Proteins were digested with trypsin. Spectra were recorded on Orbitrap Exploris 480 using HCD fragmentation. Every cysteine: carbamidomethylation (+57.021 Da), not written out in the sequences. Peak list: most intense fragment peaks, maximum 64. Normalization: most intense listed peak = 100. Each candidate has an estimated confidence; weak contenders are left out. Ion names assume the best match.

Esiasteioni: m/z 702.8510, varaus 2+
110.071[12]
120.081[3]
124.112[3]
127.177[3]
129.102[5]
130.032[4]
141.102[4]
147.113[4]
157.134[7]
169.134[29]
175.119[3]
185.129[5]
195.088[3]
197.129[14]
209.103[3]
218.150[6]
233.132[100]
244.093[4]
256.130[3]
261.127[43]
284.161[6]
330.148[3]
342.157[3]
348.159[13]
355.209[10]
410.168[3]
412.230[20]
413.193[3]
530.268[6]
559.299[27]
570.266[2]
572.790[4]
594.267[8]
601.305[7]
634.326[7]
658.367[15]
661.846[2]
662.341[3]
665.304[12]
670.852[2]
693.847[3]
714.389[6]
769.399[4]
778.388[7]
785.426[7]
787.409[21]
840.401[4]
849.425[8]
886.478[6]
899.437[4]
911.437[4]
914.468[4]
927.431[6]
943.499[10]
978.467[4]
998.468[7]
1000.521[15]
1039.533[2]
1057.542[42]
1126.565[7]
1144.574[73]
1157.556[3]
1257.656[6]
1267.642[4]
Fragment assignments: y1 +K = 147.113 | y2 +A = 218.150 | y3 +H = 355.209 | y4 +G = 412.230 | y5 +F = 559.299 | y6 +V = 658.367 | y7 +E = 787.409 | y8 +V = 886.478 | y9 +G = 943.499 | y10 +G = 1000.521 | y11 +G = 1057.542 | y12 +S = 1144.574 | y12²⁺ = 572.790 | y13 +L = 1257.656 | b2 +M[Oxidation]L = 261.127 | b3 +S = 348.159 | y1-H2O = 129.102 | y7-H2O = 769.399 | y11-H2O = 1039.533 | y12-H2O = 1126.565 | b2-CH4SO = 197.129 | b3-CH4SO = 284.161 | b3-H2O = 330.148 | a2 = 233.132 | p-CH4SO²⁺ = 670.852 | p-H2O²⁺ = 693.847 | int(GH) = 195.088 | int(HA) = 209.103 | int(FGH) = 342.157 | int(FGHA) = 413.193 | immonium H = 110.071 | immonium F = 120.081
Candidate peptides: {"M[Oxidation]LSGGGVEVFGHAK": 0.99}
Chemical formula: C61H97N17O19S
Share of listed intensity explained: 73%
Bonds covered: 13 of 13
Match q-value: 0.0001
Measured neutral mass: 1403.687 Da